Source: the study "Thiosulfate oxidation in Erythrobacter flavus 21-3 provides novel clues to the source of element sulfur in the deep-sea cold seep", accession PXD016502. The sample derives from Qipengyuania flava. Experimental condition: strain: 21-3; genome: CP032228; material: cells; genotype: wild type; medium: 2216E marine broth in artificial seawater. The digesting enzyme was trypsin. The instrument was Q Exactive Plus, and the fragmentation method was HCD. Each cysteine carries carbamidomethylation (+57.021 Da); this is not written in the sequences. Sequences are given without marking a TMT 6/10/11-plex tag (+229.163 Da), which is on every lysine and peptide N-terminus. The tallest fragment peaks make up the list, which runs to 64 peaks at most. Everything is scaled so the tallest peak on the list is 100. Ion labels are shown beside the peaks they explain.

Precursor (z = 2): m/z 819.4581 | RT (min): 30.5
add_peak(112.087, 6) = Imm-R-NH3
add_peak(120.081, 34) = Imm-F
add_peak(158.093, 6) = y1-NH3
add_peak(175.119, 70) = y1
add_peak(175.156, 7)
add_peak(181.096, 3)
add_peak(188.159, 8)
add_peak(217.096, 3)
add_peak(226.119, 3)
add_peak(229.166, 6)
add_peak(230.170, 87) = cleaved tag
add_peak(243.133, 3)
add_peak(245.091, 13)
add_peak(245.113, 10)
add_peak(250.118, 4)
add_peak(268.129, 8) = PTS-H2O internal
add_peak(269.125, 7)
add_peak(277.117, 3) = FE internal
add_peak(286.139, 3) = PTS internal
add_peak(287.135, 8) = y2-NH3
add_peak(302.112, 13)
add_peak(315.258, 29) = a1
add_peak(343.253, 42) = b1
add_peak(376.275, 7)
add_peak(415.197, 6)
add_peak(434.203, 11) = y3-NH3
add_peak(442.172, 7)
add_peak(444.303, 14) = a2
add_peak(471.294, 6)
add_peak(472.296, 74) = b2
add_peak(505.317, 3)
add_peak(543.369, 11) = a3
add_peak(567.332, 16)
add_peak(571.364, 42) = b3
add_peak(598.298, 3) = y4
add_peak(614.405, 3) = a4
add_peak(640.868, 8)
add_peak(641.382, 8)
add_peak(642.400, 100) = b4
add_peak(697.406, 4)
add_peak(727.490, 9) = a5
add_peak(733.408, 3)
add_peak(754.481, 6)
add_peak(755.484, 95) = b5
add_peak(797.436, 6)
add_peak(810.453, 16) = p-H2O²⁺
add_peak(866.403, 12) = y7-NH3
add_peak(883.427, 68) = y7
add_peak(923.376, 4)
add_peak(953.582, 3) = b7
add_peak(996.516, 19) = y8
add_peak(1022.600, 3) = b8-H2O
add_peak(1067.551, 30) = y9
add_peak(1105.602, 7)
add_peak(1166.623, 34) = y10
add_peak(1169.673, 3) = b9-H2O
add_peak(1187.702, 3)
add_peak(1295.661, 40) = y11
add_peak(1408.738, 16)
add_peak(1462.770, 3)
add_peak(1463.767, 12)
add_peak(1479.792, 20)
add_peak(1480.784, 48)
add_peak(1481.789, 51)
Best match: LEVAIPTSFFER (secure, 99%)
Modifications: only the fixed ones; Molecular formula: C74[13C]4H121N16[15N]O21; Error: -0.7 ppm; Explained intensity: 73%; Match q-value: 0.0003; Measured neutral mass: 1636.902 Da; Order not fixed by the main ion series: P6-T7, F9-E11